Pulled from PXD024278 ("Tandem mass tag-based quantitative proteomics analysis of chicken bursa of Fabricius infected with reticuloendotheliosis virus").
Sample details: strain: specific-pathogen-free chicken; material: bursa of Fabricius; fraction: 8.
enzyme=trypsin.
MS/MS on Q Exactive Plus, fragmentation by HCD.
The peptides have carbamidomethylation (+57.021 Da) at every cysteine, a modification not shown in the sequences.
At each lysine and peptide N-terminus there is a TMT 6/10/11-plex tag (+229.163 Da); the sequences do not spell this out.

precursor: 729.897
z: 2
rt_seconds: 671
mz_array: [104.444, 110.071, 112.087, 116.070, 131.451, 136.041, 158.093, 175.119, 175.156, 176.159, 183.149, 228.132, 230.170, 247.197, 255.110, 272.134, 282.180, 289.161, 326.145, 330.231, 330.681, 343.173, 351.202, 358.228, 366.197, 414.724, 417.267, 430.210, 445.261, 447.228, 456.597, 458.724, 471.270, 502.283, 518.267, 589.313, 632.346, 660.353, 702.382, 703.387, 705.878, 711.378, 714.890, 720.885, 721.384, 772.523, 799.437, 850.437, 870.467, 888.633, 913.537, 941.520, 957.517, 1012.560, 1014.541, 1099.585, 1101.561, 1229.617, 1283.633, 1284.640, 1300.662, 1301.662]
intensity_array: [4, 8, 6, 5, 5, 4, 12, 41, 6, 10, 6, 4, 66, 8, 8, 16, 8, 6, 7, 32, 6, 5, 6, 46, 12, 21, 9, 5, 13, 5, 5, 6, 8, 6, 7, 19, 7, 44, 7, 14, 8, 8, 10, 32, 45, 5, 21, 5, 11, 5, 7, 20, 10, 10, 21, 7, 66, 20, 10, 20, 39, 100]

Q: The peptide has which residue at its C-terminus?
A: It is arginine (R).

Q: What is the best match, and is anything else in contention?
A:
1. QSGSAAPLASANR [very high, 99%]

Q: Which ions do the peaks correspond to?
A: y12 at 1101.561; whole tag at 230.170; b1 at 358.228; precursor-NH3^2 at 721.384; b5 at 660.353; y1 at 175.119; a1 at 330.231; precursor-H2O^2 at 720.885; y11 at 1014.541; y8 at 799.437; b8 at 941.520; b4 at 589.313; y2-NH3 at 272.134; b2 at 445.261; y1-NH3 at 158.093; y9 at 870.467; b9 at 1012.560; y10 at 957.517; a2 at 417.267; y7-NH3 at 711.378; int APL at 282.180; y5 at 518.267; b10 at 1099.585; b3 at 502.283; y2 at 289.161; immonium R-NH3 at 112.087; y4-NH3 at 430.210; y3-NH3 at 343.173; y4 at 447.228

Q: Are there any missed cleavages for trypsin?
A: None present.

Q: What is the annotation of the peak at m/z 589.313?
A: You are looking at b4 at m/z 589.313, which corresponds to the first 4 residues (QSGS), charge 1+.

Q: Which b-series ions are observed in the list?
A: b1, b2, b3, b4, b5, b8, b9 and b10.